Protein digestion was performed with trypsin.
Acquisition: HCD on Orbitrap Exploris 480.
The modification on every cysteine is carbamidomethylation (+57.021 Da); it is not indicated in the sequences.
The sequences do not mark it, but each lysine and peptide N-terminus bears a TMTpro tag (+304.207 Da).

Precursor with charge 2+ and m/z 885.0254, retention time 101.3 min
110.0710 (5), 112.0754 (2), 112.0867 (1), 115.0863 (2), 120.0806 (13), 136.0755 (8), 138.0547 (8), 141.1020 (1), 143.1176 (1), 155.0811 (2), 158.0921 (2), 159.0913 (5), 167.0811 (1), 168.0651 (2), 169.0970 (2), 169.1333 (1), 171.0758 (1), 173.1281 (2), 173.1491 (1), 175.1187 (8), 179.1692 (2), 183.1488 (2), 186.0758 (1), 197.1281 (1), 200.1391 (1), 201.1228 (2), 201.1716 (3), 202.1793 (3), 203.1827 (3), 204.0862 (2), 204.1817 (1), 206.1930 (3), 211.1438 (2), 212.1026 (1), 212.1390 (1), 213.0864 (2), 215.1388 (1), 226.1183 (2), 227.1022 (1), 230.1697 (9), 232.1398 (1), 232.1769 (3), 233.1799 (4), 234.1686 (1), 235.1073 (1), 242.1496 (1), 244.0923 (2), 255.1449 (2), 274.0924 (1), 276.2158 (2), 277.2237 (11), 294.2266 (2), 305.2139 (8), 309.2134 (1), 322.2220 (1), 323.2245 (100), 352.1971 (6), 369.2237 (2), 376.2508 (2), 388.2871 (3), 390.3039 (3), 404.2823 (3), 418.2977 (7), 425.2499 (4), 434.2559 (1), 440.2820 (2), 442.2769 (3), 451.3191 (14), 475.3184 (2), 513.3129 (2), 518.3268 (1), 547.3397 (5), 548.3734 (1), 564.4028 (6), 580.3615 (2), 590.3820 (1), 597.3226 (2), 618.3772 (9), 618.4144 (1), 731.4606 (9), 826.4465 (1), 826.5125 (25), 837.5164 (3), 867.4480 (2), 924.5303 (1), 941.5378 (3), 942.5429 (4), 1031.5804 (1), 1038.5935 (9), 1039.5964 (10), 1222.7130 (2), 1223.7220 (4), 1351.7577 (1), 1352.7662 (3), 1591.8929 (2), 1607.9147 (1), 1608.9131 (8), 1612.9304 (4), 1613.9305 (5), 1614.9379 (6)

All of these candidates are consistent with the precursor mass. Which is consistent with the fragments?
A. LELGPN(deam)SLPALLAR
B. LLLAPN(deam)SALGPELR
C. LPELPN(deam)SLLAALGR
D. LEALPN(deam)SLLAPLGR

D, peptide LEALPN(deam)SLLAPLGR.

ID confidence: firm, 99%
Ions assigned: y8 = 826.5125, y10 13C = 1039.5964, b4 = 731.4606, b3 = 618.3772, y10 = 1038.5935, whole tag = 305.2139, y1 = 175.1187, b1 = 418.2977, b2 = 547.3397, y4-NH3 = 425.2499, y4 = 442.2769, a1 = 390.3039, y9 = 941.5378, y1-NH3 = 158.0921, int. PN(deam)SLLA = 597.3226, y12 = 1222.7130, y5 = 513.3129, R-NH3 immonium = 112.0867, a3 = 590.3820, y13 = 1351.7577, y2 = 232.1398